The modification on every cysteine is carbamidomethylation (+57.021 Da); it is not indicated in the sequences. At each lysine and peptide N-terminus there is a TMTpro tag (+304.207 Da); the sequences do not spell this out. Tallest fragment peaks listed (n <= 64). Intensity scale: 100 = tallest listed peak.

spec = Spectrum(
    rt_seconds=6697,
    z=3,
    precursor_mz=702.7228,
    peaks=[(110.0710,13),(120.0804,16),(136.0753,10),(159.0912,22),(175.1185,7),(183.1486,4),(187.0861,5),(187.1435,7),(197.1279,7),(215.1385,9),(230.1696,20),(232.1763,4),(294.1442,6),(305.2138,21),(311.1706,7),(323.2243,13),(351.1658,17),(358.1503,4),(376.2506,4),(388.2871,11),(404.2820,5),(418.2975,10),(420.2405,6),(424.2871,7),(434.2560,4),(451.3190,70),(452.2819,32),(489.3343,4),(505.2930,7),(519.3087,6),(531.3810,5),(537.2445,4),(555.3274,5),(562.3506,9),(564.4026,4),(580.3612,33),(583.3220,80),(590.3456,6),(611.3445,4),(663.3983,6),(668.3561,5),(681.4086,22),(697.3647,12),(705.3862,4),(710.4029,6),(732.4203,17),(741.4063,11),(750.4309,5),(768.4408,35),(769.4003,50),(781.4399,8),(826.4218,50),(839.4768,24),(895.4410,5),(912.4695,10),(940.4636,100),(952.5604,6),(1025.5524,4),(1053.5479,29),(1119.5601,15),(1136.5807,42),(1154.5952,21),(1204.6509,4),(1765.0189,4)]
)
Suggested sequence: FMWGNLTLASTEK
Confidence: very high
Competing matches: nothing close
Modifications: only the fixed ones
Molecular formula: C84[13C]14H154N18[15N]4O26S
Monoisotopic mass: 2105.1476 Da
Precursor error: -0.5 ppm
Matched intensity: 74%
Bond coverage: 12 of 12
Protein: Next to BRCA1 gene 1 protein (Nbr1, P97432)
Position in protein: 415-427
Protein's organism: Mus musculus
Observed mass: 2105.147 Da
Order not shown by the fragments: none
Matched peaks: 120.0804 (immonium F) | 159.0912 (immonium W) | 187.1435 (internal-LT-CO) | 197.1279 (internal-LT-H2O) | 215.1385 (internal-LT) | 305.2138 (whole tag) | 358.1503 (internal-WGN) | 420.2405 (y5^2) | 424.2871 (a1) | 451.3190 (y1) | 452.2819 (b1) | 555.3274 (a2) | 562.3506 (y2-H2O) | 580.3612 (y2) | 583.3220 (b2) | 663.3983 (y3-H2O) | 681.4086 (y3) | 741.4063 (a3) | 750.4309 (y4-H2O) | 768.4408 (y4) | 769.4003 (b3) | 826.4218 (b4) | 839.4768 (y5) | 912.4695 (a5) | 940.4636 (b5) | 952.5604 (y6) | 1025.5524 (a6) | 1053.5479 (b6) | 1136.5807 (b7-H2O) | 1154.5952 (b7)

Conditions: This one is from Mus musculus. Sample details: material: chondrocytes; extract: total protein (unenriched); fraction: 11. Proteolytic enzyme: trypsin. Instrument: Orbitrap Fusion Lumos.